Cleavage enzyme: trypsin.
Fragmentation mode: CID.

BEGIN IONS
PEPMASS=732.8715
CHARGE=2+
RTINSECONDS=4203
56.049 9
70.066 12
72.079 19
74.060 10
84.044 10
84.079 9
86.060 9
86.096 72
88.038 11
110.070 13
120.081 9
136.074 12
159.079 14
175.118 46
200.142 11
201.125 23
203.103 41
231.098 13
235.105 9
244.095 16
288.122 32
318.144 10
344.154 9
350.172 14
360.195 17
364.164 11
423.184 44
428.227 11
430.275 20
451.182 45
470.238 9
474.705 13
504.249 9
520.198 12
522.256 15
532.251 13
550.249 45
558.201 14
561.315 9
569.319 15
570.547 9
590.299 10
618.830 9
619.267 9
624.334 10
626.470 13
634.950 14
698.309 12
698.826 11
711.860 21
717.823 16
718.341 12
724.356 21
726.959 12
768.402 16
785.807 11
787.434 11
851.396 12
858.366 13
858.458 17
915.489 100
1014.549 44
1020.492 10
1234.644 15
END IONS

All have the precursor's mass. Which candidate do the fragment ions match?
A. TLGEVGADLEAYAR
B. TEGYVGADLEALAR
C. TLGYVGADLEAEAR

Option: B; peptide: TEGYVGADLEALAR.

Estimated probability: 0.99
Annotated peaks:
| m/z | ion |
|---|---|
| 175.118 | y1 |
| 430.275 | y4 |
| 787.434 | y7 |
| 858.458 | y8 |
| 915.489 | y9 |
| 1014.549 | y10 |
| 1234.644 | y12 |
| 231.098 | b2 |
| 288.122 | b3 |
| 451.182 | b4 |
| 550.249 | b5 |
| 74.060 | a1 |
| 203.103 | a2 |
| 423.184 | a4 |
| 522.256 | a5 |
| 724.356 | parent-NH3^2+ |
| 72.079 | imm. V |
| 84.044 | imm. E-H2O |
| 86.096 | imm. L/I |
| 88.038 | imm. D |
| 136.074 | imm. Y |